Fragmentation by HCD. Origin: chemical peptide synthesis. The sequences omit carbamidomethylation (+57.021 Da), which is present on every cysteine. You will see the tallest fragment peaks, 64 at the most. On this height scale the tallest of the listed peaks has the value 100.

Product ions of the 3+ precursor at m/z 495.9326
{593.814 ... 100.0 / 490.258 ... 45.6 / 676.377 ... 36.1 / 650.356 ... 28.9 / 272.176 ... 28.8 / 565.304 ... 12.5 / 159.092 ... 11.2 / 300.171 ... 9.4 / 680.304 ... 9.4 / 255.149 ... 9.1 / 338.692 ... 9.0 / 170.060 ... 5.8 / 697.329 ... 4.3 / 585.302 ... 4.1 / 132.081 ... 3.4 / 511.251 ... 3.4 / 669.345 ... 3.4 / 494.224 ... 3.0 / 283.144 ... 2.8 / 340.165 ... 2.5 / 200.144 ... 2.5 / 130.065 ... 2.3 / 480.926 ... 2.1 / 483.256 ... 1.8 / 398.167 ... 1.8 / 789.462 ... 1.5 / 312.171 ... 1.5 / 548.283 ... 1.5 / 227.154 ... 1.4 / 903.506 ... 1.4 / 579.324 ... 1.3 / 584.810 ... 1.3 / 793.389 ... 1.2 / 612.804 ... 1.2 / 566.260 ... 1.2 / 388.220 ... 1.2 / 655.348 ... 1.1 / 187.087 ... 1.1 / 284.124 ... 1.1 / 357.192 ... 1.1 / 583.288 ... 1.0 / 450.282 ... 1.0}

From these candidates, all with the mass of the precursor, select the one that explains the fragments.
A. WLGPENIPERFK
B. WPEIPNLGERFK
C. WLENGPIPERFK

Pick A, WLGPENIPERFK. Ion matches (b and y): 13 for A, 3 for B and 9 for C.

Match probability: 99%
Marked peaks:
W immonium 159.09
a2 272.18
GPE internal 284.12
b2 300.17
y5^2 338.69
b3 357.19
GPEN internal 398.17
y3 450.28
precursor-NH3^3 490.26
y9^2 565.30
y4 579.32
b5 583.29
y10-H2O^2 584.81
y10-NH3^2 585.30
y10^2 593.81
y11^2 650.36
y5 676.38
b6-NH3 680.30
b6 697.33
y6 789.46
b7-NH3 793.39
y7 903.51